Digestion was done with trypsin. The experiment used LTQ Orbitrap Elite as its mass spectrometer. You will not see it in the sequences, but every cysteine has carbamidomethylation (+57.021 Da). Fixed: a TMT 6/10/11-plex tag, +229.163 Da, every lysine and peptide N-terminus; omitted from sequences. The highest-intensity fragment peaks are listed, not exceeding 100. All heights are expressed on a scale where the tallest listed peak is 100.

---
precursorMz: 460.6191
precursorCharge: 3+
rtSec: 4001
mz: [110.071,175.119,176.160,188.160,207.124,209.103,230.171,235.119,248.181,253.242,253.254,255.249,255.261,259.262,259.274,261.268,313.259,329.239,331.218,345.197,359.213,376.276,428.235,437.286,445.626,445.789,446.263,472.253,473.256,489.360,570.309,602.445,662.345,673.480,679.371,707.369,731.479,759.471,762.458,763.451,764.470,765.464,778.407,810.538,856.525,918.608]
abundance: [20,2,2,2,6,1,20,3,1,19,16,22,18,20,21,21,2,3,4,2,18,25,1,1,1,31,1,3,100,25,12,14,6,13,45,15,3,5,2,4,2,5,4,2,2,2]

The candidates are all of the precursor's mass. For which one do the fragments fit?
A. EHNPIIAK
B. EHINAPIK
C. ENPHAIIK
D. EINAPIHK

Answer C: ENPHAIIK.

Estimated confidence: 0.99
Peaks accounted for: 110.071 is H immonium; 207.124 is int(PH-CO); 209.103 is int(HA); 230.171 is cleaved tag; 235.119 is int(PH); 331.218 is a1; 359.213 is b1; 376.276 is y1; 445.789 is y6-NH3^2+; 473.256 is b2; 489.360 is y2; 570.309 is b3; 602.445 is y3; 673.480 is y4; 679.371 is a4; 707.369 is b4; 778.407 is b5; 810.538 is y5